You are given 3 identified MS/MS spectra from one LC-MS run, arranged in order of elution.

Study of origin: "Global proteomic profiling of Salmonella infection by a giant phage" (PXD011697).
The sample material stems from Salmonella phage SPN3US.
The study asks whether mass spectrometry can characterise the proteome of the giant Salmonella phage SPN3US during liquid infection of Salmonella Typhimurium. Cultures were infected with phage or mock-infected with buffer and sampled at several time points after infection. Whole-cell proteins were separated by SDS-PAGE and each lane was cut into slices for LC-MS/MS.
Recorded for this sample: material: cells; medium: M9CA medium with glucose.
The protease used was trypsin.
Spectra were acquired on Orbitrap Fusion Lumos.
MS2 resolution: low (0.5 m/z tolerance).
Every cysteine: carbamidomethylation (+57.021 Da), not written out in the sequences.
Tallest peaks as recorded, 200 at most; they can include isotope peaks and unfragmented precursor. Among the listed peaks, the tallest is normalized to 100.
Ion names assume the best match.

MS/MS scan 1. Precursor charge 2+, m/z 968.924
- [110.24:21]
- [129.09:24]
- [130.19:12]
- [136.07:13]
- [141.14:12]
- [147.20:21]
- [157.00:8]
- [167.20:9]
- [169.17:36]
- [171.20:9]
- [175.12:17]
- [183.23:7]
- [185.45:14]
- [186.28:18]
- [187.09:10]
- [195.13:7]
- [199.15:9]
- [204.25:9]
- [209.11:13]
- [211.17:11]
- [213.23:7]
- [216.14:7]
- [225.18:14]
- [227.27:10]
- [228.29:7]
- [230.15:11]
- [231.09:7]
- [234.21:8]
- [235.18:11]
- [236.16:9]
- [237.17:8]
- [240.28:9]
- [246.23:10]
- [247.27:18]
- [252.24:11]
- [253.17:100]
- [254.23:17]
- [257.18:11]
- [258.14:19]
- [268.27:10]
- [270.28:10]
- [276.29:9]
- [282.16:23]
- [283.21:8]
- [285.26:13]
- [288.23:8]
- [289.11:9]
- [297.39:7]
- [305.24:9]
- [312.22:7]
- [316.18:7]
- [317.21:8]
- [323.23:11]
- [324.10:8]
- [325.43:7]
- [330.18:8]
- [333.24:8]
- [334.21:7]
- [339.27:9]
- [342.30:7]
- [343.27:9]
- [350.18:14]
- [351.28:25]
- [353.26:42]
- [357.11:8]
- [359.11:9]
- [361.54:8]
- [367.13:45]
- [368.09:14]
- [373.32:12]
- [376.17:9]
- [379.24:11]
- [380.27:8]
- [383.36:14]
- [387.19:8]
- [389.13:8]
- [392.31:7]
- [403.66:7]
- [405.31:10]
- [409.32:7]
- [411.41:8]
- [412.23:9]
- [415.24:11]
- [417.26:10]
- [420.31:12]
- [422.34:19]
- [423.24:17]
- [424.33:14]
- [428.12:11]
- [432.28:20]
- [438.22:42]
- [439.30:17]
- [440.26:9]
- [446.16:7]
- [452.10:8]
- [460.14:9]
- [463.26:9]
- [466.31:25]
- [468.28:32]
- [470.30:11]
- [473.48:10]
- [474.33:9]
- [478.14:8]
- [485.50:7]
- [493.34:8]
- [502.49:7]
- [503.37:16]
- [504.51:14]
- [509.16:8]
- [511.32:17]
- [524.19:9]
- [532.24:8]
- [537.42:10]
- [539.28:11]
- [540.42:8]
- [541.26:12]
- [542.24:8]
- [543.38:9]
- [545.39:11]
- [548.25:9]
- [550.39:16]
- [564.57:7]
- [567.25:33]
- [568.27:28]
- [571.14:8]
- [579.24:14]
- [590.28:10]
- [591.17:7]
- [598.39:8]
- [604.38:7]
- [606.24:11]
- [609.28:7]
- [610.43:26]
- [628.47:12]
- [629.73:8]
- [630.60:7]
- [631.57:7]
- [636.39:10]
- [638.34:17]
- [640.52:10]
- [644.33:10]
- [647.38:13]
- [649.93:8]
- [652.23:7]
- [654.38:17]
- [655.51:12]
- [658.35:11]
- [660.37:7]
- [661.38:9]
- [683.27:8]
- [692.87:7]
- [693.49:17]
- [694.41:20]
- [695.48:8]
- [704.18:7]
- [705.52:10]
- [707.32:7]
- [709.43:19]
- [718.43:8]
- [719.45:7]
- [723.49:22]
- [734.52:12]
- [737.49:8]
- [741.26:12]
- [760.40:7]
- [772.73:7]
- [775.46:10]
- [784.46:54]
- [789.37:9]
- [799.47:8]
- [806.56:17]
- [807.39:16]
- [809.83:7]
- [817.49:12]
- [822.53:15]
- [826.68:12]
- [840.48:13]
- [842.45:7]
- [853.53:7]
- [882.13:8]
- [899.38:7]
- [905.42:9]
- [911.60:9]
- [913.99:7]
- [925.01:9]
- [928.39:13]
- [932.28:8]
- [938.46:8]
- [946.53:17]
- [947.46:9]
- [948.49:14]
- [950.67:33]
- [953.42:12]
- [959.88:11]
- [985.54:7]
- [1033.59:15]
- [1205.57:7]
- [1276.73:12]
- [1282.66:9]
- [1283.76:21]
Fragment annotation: 147.20 (y1), 276.29 (y2), 606.24 (y5), 693.49 (y6), 806.56 (y7), 953.42 (y8), 1282.66 (y11), 842.45 (y15++), 253.17 (b2), 367.13 (b3), 438.22 (b4), 567.25 (b5), 654.38 (b6), 258.14 (y2-H2O), 789.37 (y7-NH3), 468.28 (y8-H2O++), 235.18 (b2-H2O), 350.18 (b3-NH3), 225.18 (a2), 339.27 (a3), 539.28 (a5), 368.09 (b3 isotope)
Assignment: DHNAESPTMFLSQSDEK isolated at M+1 (almost certain, 99%)
Monoisotopic mass: 1934.8316 Da
Matched intensity: 19%
Measured neutral mass: 1935.833 Da (M+1 peak)

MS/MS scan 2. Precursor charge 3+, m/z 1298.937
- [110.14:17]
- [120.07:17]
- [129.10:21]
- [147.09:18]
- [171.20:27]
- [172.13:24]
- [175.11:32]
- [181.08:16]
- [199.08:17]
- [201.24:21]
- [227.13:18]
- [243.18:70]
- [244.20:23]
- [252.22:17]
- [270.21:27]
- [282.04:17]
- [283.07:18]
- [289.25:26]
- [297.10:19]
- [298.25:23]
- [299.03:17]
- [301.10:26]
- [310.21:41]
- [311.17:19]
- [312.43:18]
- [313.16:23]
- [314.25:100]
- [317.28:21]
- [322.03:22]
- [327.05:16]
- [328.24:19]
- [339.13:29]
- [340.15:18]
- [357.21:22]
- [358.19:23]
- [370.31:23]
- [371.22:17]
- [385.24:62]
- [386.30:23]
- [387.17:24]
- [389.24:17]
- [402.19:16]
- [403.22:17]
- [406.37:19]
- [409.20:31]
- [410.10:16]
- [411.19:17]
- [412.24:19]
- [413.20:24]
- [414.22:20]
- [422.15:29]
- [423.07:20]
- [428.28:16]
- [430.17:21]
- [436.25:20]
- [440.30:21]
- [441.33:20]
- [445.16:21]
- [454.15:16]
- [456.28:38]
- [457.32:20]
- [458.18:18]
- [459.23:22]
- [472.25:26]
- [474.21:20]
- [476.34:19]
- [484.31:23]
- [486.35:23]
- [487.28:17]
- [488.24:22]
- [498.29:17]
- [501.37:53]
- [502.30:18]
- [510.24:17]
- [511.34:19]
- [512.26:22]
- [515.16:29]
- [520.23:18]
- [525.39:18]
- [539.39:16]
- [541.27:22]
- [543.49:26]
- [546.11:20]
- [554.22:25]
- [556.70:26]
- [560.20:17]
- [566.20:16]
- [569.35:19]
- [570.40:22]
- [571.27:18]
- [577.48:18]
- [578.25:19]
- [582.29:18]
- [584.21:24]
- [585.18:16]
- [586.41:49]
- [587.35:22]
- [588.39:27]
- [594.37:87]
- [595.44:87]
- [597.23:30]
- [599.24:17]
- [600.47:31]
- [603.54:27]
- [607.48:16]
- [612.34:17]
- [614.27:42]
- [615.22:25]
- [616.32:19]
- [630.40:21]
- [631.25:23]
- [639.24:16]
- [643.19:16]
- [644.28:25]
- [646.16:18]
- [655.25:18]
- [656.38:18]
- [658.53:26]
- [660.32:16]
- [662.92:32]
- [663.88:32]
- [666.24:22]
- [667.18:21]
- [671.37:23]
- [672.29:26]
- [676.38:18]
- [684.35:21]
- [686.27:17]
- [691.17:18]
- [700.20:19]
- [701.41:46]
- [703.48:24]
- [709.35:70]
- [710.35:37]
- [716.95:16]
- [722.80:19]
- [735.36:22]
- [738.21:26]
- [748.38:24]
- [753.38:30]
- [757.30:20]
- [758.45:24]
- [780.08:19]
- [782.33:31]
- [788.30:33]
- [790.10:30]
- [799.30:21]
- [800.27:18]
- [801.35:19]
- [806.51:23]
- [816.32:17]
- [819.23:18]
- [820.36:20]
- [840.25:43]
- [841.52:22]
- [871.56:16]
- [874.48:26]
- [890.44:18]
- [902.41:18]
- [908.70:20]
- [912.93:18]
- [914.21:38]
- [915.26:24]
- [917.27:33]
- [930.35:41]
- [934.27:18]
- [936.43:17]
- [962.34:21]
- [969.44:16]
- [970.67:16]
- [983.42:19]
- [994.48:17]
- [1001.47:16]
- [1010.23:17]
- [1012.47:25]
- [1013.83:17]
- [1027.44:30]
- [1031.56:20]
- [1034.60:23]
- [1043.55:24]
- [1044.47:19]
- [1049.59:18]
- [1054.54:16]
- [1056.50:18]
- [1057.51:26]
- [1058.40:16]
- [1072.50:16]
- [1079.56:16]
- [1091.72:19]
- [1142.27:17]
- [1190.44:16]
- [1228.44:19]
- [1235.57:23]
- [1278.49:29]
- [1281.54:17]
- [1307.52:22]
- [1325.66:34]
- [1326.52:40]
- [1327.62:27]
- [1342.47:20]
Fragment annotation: 147.09 (y1), 310.21 (y2), 409.20 (y3), 594.37 (y5), 709.35 (y6), 840.25 (y7), 969.44 (y8), 1056.50 (y9), 1325.66 (y12), 243.18 (b2), 314.25 (b3), 385.24 (b4), 456.28 (b5), 644.28 (b7), 701.41 (b8), 917.27 (b19++), 569.35 (b6-H2O), 684.35 (b8-NH3), 120.07 (Imm-F), 386.30 (b4 isotope), 710.35 (y6 isotope)
Assignment: NQAAAMGGNVLYGVSSPSQGM(ox)LSSFVPTASEMN(deam)GQVYK (highly likely, 85%); or NQAAAMGGNVLYGVSSPSQGM(ox)LSSFVPTASEMNGQ(deam)VYK (less likely, 5%)
Too few site-determining ions to place the modification firmly.
Monoisotopic mass: 3893.7910 Da
Matched intensity: 18%
Measured neutral mass: 3893.789 Da

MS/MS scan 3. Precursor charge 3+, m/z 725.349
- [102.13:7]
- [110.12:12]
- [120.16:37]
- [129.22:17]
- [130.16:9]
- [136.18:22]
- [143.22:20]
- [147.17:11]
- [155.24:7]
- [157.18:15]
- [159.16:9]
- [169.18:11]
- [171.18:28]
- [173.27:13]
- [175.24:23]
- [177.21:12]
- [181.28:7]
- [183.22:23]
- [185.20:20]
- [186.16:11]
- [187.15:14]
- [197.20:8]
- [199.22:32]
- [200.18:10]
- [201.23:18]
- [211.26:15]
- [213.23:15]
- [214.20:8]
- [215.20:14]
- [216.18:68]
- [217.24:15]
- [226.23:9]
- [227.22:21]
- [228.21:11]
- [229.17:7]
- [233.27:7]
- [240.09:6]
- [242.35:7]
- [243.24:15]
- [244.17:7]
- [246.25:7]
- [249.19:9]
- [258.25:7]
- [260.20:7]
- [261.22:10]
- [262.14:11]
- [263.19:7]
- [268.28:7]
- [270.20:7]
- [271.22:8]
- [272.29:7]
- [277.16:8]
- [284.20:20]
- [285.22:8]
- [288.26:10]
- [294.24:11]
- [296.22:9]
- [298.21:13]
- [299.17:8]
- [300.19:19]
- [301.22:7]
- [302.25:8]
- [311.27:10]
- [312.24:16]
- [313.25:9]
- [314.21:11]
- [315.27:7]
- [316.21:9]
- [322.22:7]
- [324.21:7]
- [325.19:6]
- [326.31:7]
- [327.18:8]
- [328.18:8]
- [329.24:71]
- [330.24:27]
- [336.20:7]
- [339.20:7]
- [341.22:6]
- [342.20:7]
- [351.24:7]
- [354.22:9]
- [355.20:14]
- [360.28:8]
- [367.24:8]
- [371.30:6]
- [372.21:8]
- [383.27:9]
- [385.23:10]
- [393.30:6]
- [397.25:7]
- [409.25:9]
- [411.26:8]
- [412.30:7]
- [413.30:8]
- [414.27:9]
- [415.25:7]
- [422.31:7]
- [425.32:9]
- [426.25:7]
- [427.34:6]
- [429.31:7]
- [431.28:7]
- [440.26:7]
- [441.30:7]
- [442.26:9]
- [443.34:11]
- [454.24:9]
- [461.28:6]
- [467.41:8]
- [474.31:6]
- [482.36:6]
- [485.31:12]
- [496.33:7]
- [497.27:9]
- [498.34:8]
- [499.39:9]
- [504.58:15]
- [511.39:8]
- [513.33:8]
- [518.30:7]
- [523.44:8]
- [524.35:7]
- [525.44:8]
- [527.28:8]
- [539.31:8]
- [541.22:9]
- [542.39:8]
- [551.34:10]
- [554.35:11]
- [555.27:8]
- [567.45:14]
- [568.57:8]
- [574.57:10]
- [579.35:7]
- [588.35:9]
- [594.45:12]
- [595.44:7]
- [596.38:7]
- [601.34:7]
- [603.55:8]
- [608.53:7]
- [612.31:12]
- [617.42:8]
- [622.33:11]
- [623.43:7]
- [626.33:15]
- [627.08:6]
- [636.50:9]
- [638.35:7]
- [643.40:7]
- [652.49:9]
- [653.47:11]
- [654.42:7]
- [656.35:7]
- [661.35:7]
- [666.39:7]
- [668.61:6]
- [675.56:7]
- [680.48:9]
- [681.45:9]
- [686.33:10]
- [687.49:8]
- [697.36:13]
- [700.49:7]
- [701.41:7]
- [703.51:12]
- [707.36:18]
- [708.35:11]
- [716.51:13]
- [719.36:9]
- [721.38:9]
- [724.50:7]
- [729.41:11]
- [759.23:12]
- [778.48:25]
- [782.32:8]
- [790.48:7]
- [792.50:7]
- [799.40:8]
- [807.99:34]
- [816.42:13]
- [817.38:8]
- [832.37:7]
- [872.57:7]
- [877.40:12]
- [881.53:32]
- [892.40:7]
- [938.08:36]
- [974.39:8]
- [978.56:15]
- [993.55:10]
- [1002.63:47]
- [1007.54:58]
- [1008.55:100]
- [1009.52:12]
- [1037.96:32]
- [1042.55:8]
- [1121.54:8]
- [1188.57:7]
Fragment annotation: 175.24 (y1), 322.22 (y2), 485.31 (y3), 703.51 (y4), 816.42 (y5), 807.99 (y11++), 881.53 (y12++), 938.08 (y13++), 1002.63 (y14++), 1037.96 (y15++), 171.18 (b2), 300.19 (b3), 413.30 (b4), 329.24 (b6++), 622.33 (b10++), 143.22 (a2), 120.16 (Imm-F), 136.18 (Imm-Y), 159.16 (Imm-W), 817.38 (y5 isotope)
Assignment: VAELFPRDEWDIW(diox)YFR (highly likely, 85%)
Monoisotopic mass: 2173.0269 Da
Matched intensity: 20%
Measured neutral mass: 2173.025 Da